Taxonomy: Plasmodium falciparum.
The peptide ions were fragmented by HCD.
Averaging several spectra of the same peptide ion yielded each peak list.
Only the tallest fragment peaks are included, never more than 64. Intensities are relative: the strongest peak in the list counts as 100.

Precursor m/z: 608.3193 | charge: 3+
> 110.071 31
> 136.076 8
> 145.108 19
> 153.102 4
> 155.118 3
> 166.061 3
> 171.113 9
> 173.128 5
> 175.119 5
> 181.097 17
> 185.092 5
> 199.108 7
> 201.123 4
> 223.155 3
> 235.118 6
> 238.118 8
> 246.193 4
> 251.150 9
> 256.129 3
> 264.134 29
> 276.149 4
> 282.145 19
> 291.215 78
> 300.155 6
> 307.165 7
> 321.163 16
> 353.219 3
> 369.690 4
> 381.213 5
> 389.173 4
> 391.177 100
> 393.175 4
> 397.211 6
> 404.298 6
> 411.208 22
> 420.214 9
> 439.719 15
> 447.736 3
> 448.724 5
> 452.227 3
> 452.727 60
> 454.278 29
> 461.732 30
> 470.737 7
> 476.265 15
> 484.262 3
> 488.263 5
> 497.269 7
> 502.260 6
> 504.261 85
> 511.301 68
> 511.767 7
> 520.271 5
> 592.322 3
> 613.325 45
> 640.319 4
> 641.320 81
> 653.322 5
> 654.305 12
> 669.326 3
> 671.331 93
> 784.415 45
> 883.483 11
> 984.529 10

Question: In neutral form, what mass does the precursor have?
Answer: Result 1821.936 Da; calc: (m/z − 1.00728) × 3.

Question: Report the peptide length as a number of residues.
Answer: Number of residues: 13.

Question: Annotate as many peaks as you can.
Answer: imm(H) 110.07 | imm(Y) 136.08 | intact tag 145.11 | PT-CO internal 171.11 | TV-CO internal 173.13 | PT-H2O internal 181.10 | PT internal 199.11 | TV internal 201.12 | IH-CO internal 223.16 | HP internal 235.12 | IH internal 251.15 | b1 276.15 | PTT-H2O internal 282.15 | y1 291.22 | PTT internal 300.16 | b4(2+) 321.16 | b5(2+) 369.69 | b2 391.18 | b6-H2O(2+) 411.21 | b6(2+) 420.21 | y2 454.28 | b7-H2O(2+) 461.73 | b7(2+) 470.74 | a3 476.27 | b3 504.26 | y3 511.30 | b8(2+) 520.27 | a4 613.33 | b4 641.32 | y4-H2O 653.32 | y4-NH3 654.31 | y4 671.33 | y5 784.42 | y6 883.48 | y7 984.53

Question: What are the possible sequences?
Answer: [iTRAQ4plex]-MDIHPTTVIC[Carbamidomethyl]GYK[iTRAQ4plex]
Probability correct: 0.99

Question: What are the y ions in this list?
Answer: y1, y2, y3, y4, y5, y6 and y7.

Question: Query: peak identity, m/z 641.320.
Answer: The peak at m/z 641.320 is assigned to b4, which represents the first 4 residues (MDIH), charge 1+.

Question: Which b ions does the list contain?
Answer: b1, b2, b3, b4, b5, b6, b7 and b8.